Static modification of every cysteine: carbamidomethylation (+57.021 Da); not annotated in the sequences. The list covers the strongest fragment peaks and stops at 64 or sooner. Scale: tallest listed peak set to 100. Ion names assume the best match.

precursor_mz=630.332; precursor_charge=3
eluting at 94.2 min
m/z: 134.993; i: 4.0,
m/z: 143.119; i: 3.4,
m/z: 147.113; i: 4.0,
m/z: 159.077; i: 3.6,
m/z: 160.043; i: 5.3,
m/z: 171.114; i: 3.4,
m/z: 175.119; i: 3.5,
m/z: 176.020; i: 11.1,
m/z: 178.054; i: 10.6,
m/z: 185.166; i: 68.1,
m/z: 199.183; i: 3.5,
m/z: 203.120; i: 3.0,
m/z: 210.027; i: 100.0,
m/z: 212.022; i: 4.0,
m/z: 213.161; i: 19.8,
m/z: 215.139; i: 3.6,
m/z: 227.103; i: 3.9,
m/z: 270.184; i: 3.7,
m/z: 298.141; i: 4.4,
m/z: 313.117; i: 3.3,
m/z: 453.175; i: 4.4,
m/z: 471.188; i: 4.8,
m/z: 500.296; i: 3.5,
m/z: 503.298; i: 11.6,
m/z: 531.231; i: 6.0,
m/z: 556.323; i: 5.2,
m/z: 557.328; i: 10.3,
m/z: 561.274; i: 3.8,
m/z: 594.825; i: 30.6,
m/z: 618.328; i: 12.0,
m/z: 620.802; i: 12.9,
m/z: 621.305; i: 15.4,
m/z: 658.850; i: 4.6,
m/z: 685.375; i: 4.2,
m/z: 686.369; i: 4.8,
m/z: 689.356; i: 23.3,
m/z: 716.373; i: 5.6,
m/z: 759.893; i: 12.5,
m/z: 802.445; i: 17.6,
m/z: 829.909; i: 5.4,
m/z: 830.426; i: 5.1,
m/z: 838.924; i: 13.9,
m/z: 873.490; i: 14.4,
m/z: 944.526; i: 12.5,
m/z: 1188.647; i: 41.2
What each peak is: 147.113 [y1], 503.298 [y4], 618.328 [y5], 689.356 [y6], 802.445 [y7], 873.490 [y8], 944.526 [y9], 1188.647 [y11], 594.825 [y11^2+], 658.850 [y13^2+], 716.373 [y14^2+], 759.893 [y15^2+], 838.924 [y17^2+], 213.161 [b2], 270.184 [b3], 829.909 [y17-18^2+], 830.426 [y17-17^2+], 185.166 [a2], 143.119 [int. IG-28], 159.077 [int. GT], 171.114 [int. IG]
What it could be:
1. VIGTSN(deam)GAPFAAIADEARK - 98%
Share of listed intensity explained: 57%
Backbone bonds with an ion: 13 of 18

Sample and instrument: Proteolytic enzyme: trypsin. The instrument used was Q Exactive.